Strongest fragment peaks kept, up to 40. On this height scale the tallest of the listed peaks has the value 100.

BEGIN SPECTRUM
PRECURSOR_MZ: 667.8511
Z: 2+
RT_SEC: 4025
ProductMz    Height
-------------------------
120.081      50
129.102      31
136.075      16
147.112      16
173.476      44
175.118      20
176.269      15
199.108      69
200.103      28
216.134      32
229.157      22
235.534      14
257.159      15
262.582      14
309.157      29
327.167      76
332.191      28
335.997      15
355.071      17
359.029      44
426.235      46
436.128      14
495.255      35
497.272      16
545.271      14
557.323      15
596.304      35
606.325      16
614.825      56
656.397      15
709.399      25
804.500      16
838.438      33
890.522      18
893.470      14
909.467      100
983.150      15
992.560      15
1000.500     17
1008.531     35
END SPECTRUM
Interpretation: [+27.9949]-VAQVAEITYGQK
Confidence: fairly confident, 90%
Modified residues: formylation on the N-terminus
Chemical formula: C59H95N15O20
Calculated monoisotopic mass: 1333.6878 Da
Mass error: -0.1 ppm
Matched intensity: 53%
Bond coverage: 8 of 11
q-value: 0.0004
Protein match: Erlin-2 (Erlin2, Q8BFZ9)
Taxon: Mus musculus
Order not fixed by the main ion series: V1-A2, E6-I7, G10-Q11
Peaks accounted for: 129.102 y1-18; 136.075 immonium Y; 147.112 y1; 199.108 b2; 200.103 AQ internal; 257.159 y2-18; 309.157 b3-18; 327.167 b3; 332.191 y3; 426.235 b4; 495.255 y4; 497.272 b5; 596.304 y5; 838.438 y7; 909.467 y8; 1008.531 y9

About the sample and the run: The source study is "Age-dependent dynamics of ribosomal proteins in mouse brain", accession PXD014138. Sample source (organism): Mus musculus. The sample: strain: CD-1 IGS. The digesting enzyme was trypsin. Instrument for these spectra: Orbitrap Fusion.